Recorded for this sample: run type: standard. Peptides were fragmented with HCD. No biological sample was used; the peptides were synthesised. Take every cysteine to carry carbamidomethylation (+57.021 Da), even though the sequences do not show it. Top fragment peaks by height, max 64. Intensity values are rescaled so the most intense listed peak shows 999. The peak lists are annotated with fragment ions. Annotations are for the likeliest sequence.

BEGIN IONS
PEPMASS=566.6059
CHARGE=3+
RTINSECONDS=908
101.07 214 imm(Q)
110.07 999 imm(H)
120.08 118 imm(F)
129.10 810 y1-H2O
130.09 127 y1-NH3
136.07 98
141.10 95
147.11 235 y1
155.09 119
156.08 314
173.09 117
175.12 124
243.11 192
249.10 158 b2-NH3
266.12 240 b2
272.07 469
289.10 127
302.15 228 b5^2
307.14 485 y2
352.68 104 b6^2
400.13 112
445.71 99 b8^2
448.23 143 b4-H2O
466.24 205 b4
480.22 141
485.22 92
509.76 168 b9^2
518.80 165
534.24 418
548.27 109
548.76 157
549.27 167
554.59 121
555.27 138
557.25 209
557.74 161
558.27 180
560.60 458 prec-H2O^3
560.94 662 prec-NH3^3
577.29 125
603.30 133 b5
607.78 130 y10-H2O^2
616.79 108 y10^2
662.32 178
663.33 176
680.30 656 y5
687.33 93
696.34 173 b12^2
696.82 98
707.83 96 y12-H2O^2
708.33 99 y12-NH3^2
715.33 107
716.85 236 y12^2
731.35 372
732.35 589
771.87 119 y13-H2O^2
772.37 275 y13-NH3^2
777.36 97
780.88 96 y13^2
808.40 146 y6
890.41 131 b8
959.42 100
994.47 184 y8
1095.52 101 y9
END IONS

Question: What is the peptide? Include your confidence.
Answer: HQSIHTGEKPFECK
Estimated probability: 0.99
Next best: -

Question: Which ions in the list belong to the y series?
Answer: y1, y2, y5, y6, y8, y9, y10, y12 and y13.

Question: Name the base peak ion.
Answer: m/z 110.07 is due to imm(H), that is, the immonium ion of histidine.

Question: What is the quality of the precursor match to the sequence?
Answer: Since the calculated m/z is 566.6070, the error works out to -1.9 ppm.